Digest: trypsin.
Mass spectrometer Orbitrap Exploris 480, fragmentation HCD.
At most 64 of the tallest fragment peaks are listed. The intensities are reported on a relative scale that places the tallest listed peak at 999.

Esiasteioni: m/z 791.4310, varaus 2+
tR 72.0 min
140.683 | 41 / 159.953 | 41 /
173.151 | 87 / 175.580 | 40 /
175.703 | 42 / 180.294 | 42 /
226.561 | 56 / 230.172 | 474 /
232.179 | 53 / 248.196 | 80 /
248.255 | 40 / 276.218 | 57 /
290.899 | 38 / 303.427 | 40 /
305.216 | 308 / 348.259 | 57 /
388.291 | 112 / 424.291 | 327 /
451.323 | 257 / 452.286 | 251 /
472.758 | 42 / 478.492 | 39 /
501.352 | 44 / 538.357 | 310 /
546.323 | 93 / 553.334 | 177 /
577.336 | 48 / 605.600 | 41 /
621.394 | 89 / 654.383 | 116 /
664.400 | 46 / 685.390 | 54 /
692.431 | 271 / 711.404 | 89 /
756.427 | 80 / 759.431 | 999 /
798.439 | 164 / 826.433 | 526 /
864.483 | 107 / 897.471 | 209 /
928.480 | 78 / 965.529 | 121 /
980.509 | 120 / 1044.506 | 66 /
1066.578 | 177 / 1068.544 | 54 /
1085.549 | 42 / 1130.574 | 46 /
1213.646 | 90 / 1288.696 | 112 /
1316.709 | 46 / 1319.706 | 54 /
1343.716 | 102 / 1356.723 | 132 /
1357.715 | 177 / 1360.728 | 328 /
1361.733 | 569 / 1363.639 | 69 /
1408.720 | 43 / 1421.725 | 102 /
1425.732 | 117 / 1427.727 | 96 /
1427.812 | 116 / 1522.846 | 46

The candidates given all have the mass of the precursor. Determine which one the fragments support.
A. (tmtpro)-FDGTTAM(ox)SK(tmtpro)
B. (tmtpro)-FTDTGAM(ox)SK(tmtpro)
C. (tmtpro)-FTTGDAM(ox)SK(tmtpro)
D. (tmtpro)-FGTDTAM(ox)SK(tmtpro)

Best fit: C
Looking at matched b and y ions, we get 9 for A, 10 for B, 13 for C and 9 for D.

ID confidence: 0.99
Peak annotations: intact tag 305.216, a1 424.291, y1 451.323, b1 452.286, y2 538.357, b2 553.334, y3-CH4SO 621.394, b3 654.383, y3 685.390, y4-CH4SO 692.431, b4 711.404, y4 756.427, precursor-CH4SO++ 759.431, a5 798.439, b5 826.433, y6-CH4SO 864.483, b6 897.471, y6 928.480, y7-CH4SO 965.529, b7-CH4SO 980.509, b7 1044.506, y8-CH4SO 1066.578, y8 1130.574